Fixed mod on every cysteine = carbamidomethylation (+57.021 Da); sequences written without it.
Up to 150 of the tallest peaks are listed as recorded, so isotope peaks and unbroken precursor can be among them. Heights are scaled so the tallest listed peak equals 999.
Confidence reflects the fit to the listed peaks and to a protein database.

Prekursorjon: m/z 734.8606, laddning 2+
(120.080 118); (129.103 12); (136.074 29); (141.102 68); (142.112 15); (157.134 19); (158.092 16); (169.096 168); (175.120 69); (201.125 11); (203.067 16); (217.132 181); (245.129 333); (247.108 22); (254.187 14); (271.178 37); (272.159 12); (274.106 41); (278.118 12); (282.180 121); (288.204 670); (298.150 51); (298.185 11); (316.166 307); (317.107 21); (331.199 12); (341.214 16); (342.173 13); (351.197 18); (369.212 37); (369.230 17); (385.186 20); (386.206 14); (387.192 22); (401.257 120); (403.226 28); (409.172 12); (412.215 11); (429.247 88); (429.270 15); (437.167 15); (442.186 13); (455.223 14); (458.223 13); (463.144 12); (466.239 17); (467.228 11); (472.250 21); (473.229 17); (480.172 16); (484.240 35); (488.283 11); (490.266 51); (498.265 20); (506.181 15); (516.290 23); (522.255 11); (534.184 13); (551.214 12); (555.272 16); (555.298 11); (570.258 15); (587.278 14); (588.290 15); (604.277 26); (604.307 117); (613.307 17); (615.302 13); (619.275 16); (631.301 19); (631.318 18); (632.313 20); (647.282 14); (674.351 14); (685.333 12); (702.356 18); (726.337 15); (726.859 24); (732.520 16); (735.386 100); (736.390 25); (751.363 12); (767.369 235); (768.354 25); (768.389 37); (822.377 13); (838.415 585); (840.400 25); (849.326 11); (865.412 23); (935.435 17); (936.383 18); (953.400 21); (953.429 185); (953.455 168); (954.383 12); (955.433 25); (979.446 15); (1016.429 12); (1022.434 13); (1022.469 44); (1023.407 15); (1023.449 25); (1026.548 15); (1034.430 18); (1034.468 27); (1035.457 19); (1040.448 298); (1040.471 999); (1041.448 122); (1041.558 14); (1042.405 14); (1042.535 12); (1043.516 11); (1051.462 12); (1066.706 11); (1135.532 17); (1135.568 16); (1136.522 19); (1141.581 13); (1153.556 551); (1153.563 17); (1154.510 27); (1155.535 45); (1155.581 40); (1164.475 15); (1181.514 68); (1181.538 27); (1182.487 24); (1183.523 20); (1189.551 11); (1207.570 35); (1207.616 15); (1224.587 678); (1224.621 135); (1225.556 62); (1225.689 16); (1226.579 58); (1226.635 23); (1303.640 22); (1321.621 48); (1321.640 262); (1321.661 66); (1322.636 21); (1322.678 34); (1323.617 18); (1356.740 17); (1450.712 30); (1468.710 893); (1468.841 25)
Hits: {"FPALSDAYNSDLR": "very high, 99%"}
Modified residues: none; Chemical formula: C65H97N17O22; Calculated mass: 1467.6994 Da; Precursor mass error: +4.9 ppm; Share of listed intensity explained: 75%; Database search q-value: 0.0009; Observed mass: 1467.707 Da; Residues whose order the peaks leave open: none
Assigned peaks: 175.120 = y1, 288.204 = y2, 403.226 = y3, 490.266 = y4, 604.307 = y5, 767.369 = y6, 838.415 = y7, 953.429 = y8, 1040.471 = y9, 1153.556 = y10, 1224.587 = y11, 1321.640 = y12, 245.129 = b2, 316.166 = b3, 429.247 = b4, 516.290 = b5, 631.301 = b6, 702.356 = b7, 865.412 = b8, 979.446 = b9, 1181.514 = b11, 158.092 = y1-NH3, 271.178 = y2-NH3, 386.206 = y3-NH3, 472.250 = y4-H2O, 473.229 = y4-NH3, 587.278 = y5-NH3, 935.435 = y8-H2O, 1022.469 = y9-H2O, 1023.449 = y9-NH3, 1135.532 = y10-H2O, 1136.522 = y10-NH3, 1207.570 = y11-NH3, 604.277 = y11-NH3++, 1303.640 = y12-H2O, 298.150 = b3-H2O, 498.265 = b5-H2O, 613.307 = b6-H2O, 1164.475 = b11-NH3, 217.132 = a2, 401.257 = a4, 674.351 = a7, 726.337 = precursor-NH3++, 1468.710 = precursor, 141.102 = int PA-CO, 169.096 = int PA, 201.125 = int LS, 203.067 = int SD, 272.159 = int ALS, 274.106 = int SDA, 282.180 = int PAL, 369.212 = int PALS, 437.167 = int SDAY, 480.172 = int YNSD, 484.240 = int PALSD, 120.080 = immonium F, 136.074 = immonium Y, 1322.636 = y12 M+1

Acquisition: Sample organism: Schistosoma haematobium. The sample: strain: Egyptian strain. For digestion, trypsin was used. Spectrometer: TripleTOF 5600.